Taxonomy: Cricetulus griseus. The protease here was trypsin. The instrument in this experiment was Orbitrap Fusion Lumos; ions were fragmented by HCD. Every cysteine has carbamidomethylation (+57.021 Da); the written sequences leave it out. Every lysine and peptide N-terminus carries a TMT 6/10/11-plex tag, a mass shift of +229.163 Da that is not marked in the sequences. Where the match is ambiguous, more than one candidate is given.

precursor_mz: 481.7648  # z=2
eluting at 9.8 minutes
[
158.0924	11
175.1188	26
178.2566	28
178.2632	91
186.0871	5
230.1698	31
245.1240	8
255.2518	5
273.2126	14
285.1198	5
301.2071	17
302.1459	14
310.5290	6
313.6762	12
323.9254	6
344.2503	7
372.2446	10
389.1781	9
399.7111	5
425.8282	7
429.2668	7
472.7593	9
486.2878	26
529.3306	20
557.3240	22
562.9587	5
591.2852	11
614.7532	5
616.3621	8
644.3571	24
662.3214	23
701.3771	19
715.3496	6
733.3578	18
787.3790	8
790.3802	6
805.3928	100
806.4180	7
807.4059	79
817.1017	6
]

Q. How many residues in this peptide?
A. 9 amino acid residues.

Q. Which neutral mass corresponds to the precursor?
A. Neutral mass: 961.515 Da; formula: (m/z − 1.00728) × 2.

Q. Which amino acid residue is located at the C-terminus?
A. Arginine, i.e. R.

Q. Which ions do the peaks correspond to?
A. 230.1698 [whole tag], 486.2878 [b4], 175.1188 [y1], 644.3571 [b6], 662.3214 [y8], 557.3240 [b5], 529.3306 [a5], 701.3771 [b7], 301.2071 [b1], 302.1459 [y3-NH3], 273.2126 [a1], 591.2852 [y7], 158.0924 [y1-NH3], 372.2446 [b2], 472.7593 [prec-H2O²⁺], 389.1781 [y4-NH3], 616.3621 [a6], 245.1240 [y2-NH3], 429.2668 [b3], 344.2503 [a2], 186.0871 [internal AGG]

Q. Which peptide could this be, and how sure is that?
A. {"AAGGASGSR": "high, 99%"}

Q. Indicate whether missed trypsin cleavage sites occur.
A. No site was missed.

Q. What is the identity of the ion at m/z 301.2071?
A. At m/z 301.2071 the ion is b1, which denotes the first residue (A), charge 1+.

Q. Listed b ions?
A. b1, b2, b3, b4, b5, b6 and b7.

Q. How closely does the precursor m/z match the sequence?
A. +0.7 ppm, based on a calculated m/z of 481.7645.